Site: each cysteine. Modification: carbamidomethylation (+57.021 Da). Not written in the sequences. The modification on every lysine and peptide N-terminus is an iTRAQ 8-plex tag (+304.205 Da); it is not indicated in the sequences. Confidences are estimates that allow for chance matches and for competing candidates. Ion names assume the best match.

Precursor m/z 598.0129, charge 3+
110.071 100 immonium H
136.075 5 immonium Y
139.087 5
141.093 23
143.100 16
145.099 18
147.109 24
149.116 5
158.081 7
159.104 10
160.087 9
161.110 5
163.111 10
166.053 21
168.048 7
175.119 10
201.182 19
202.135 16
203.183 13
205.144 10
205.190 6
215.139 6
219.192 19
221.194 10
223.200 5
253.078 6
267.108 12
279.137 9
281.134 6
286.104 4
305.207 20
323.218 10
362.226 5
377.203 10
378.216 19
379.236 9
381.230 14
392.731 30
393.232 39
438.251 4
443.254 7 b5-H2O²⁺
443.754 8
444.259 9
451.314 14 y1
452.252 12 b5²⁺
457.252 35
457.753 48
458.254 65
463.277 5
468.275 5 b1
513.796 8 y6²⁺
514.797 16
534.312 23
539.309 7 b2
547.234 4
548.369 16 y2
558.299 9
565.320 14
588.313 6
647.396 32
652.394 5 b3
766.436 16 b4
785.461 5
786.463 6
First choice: YAINHLNNPK, 0.99
Modified residues: only the fixed ones | Precursor error: -4.7 ppm | Protein: Translational activator GCN1 (C7M84_016804, A0A423SM26) | Protein positions: 618-627 | Organism: Penaeus vannamei | Residues whose order the peaks leave open: L6-N8

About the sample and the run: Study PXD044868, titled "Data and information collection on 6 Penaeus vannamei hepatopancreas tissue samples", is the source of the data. This one is from Penaeus vannamei. Sample details: material: hepatopancreas; treatment: white spot syndrome virus infection; time: 12 h post infection. Digest: trypsin. Tandem mass spectra were obtained on Q Exactive HF.